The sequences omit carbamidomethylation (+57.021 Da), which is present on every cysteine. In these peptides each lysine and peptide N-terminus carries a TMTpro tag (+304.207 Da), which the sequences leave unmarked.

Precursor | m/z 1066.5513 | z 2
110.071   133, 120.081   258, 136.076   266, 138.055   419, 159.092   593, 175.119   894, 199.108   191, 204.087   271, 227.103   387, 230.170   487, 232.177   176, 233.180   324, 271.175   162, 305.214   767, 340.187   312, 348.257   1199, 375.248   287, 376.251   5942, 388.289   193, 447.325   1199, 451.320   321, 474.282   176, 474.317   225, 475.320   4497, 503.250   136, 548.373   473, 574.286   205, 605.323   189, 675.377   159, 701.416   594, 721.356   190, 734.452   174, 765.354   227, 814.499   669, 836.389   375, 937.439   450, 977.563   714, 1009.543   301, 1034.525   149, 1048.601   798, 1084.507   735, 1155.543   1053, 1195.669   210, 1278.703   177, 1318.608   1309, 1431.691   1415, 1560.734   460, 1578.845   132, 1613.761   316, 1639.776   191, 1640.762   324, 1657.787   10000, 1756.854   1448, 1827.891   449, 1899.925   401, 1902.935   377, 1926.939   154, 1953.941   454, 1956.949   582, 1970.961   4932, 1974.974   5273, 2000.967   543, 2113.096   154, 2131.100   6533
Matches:
- AVPELYAFTACMWLR | 0.99
Modified residues: only the fixed ones
Elemental formula: C93[13C]7H151N21[15N]2O24S2
Monoisotopic mass: 2131.0919 Da
Mass error: -1.8 ppm
Intensity explained: 61%
Cleavages seen: 13 of 14
Source protein: Neuronal pentraxin receptor (Nptxr, O35764)
Protein positions: 306-320
Residues the ladder does not order: W13-L14
Peak assignments: 175.119 is y(1) | 474.282 is y(3) | 605.323 is y(4) | 765.354 is y(5) | 836.389 is y(6) | 937.439 is y(7) | 1084.507 is y(8) | 1155.543 is y(9) | 1318.608 is y(10) | 1431.691 is y(11) | 1560.734 is y(12) | 1657.787 is y(13) | 1756.854 is y(14) | 376.251 is b(1) | 475.320 is b(2) | 701.416 is b(4) | 814.499 is b(5) | 977.563 is b(6) | 1048.601 is b(7) | 1195.669 is b(8) | 271.175 is y(2)-NH3 | 1639.776 is y(13)-H2O | 1640.762 is y(13)-NH3 | 1278.703 is b(9)-H2O | 348.257 is a(1) | 447.325 is a(2) | 199.108 is internal PE-CO | 227.103 is internal PE | 340.187 is internal PEL | 503.250 is internal PELY | 574.286 is internal PELYA | 721.356 is internal PELYAF | 120.081 is F immonium | 136.076 is Y immonium | 159.092 is W immonium | 305.214 is whole tag

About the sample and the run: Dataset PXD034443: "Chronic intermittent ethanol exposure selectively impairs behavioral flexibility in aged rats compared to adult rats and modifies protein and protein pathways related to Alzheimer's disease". organism=Rattus norvegicus. Conditions of this sample: material: hippocampus; time: aged (70 weeks old at start); tmt mix: ethanol gavage and water gavage rats; fraction: 20. The digest was prepared with trypsin. Spectra from Q Exactive HF.